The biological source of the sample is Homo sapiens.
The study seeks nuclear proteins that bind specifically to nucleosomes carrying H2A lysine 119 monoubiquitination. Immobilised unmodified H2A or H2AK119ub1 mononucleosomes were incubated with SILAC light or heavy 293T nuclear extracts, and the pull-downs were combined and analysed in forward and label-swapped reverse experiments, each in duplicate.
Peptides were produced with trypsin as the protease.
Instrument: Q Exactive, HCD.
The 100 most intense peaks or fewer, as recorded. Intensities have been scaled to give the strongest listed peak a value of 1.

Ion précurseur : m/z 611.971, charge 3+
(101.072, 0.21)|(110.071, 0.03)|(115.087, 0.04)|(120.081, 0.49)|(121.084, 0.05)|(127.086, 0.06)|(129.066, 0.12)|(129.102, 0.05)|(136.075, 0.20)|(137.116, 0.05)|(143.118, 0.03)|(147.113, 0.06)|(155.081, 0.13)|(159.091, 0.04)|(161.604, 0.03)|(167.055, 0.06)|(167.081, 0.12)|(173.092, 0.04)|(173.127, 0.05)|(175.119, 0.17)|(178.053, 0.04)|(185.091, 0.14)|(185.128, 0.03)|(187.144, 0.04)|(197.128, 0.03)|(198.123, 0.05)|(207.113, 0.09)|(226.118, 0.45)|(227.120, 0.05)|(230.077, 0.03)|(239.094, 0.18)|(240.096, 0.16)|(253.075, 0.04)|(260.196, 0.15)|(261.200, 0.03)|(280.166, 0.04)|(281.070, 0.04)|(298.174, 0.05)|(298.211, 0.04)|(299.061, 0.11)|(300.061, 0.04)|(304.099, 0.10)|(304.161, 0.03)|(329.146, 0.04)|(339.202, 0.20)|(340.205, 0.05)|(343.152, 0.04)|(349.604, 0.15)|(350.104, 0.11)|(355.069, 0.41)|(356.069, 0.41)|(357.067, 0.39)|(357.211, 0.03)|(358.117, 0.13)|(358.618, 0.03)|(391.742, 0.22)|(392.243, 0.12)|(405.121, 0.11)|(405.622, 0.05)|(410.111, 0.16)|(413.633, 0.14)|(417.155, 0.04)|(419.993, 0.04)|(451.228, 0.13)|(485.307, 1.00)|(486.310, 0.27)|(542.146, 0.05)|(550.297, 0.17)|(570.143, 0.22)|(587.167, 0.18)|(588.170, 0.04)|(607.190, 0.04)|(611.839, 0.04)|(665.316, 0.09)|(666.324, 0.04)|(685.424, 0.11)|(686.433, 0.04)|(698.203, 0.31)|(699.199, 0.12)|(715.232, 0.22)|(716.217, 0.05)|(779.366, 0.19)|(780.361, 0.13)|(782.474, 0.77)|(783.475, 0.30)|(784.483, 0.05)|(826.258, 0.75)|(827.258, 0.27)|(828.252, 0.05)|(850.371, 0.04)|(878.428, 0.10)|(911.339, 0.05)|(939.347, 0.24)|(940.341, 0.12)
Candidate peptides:
1. C[Pyro-carbamidomethyl]HEC[Carbamidomethyl]QQLLPSIPQLK (75%)
2. something else (25%)
Neutral mass: 1832.891 Da
Labelled peaks: imm. Q (101.072), imm. H (110.071), y1-H2O (129.102), y1 (147.113), PS-H2O internal (167.081), PS internal (185.091), PQ-CO internal (198.123), PQ internal (226.118), PQ internal isotope (227.120), a2 (253.075), y2 (260.196), y2 isotope (261.200), LPS-H2O internal (280.166), b2 (281.070), LPS internal (298.174), IPQ internal (339.202), IPQ internal isotope (340.205), b5++ (349.604), b5++ isotope (350.104), y7++ (391.742), y7++ isotope (392.243), b6-NH3++ (405.121), b6-NH3++ isotope (405.622), b3 (410.111), b6++ (413.633), C[Carbamidomethyl]QQ internal (417.155), y4 (485.307), y4 isotope (486.310), a4 (542.146), b4 (570.143), y6 (685.424), y6 isotope (686.433), b5 (698.203), y7 (782.474), y7 isotope (783.475), y7 2nd isotope (784.483), b6 (826.258), b6 isotope (827.258), b7 (939.347)